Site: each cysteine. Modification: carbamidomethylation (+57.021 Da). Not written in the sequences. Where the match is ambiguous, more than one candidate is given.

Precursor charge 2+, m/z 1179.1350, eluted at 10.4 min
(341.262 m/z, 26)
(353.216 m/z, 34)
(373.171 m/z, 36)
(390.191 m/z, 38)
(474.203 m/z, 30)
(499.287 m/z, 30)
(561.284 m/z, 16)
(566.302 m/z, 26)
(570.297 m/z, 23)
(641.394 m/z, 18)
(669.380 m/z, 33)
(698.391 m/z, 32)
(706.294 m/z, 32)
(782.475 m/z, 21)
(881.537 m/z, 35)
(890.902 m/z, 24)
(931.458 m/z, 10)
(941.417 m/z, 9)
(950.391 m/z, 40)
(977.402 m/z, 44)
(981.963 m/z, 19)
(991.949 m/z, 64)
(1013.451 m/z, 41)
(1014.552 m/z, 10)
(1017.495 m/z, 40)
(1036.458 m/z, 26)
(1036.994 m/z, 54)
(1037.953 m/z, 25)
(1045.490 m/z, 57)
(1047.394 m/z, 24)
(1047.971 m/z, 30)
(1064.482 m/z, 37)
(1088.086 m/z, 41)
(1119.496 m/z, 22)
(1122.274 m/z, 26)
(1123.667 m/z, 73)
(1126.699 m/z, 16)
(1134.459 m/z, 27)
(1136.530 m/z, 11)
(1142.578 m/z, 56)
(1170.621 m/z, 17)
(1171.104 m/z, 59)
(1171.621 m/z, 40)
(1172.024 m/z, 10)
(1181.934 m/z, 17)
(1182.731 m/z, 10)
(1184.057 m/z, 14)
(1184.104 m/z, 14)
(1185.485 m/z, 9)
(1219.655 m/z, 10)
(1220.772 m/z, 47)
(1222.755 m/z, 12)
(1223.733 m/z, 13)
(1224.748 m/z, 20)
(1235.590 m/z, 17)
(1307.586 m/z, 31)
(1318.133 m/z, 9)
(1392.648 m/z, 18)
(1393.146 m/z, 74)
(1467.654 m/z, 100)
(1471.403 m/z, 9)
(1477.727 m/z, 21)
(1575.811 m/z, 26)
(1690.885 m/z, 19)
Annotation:
- 390.191: y(3)
- 1064.482: y(10)
- 1575.811: y(15)
- 499.287: b(4)
- 669.380: b(6)
- 782.475: b(7)
- 881.537: b(8)
- 1123.667: b(10)
- 1222.755: b(11)
- 373.171: y(3)-NH3
- 353.216: b(3)-H2O
- 641.394: a(6)
- 1170.621: parent-NH3++
Best match: LKEQGIIVELVATAADNTTNEK
Probability: 90%
Modified residues: none; Chemical formula: C101H173N27O37; Error: +2.9 ppm; Explained intensity: 22%; Backbone bonds with an ion: 8 of 21; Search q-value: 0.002; Protein: Lipoprotein (Cthe_1555, A3DFQ2); Position in protein: 76-97; Neutral mass: 2356.255 Da; Order not fixed by the main ion series: L1-Q4, G5-I6, E9-L10, T13-T19, N20-K22

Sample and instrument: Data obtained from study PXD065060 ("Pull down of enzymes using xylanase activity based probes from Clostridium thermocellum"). The sample under study is from Acetivibrio thermocellus DSM 2360. The proteins were cleaved with trypsin. MS/MS acquired on timsTOF HT.